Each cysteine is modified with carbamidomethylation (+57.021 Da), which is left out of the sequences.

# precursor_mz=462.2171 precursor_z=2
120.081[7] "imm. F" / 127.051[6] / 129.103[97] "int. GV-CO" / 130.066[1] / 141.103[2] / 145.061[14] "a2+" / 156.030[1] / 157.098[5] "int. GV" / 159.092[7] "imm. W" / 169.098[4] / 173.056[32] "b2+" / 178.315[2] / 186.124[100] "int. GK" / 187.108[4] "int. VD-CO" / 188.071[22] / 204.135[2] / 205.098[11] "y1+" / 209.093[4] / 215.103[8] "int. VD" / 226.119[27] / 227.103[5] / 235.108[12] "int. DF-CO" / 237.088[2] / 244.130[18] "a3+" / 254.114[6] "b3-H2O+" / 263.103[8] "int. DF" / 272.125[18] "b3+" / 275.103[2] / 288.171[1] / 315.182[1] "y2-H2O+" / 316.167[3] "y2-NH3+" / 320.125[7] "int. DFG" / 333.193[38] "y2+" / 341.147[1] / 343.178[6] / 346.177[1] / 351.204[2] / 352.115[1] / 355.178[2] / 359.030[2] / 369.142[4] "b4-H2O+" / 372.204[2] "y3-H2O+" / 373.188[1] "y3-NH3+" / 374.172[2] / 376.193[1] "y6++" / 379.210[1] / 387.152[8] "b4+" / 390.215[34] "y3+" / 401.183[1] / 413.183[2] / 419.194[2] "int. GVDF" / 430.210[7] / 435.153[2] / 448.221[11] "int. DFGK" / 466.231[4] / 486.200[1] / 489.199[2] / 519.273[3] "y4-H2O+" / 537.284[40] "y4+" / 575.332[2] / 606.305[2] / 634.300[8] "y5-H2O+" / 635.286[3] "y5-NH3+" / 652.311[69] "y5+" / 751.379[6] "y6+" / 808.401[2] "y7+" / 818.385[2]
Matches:
1. DGVDFGKW [high]
Intensity explained: 83%
Backbone bonds with an ion: 7 of 7
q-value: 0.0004
Source protein: Fructose-bisphosphate aldolase B (ALDOB, P05062)
Protein positions: 141-148
Specificity: one end was not made by the enzyme

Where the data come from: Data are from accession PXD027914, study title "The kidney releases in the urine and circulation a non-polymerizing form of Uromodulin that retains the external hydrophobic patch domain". organism=Homo sapiens. Experimental condition: method: Orbitrap Fusion Lumos, chymotrypsin digest, EThcD. The digestion used chymotrypsin. Fragmentation method: HCD.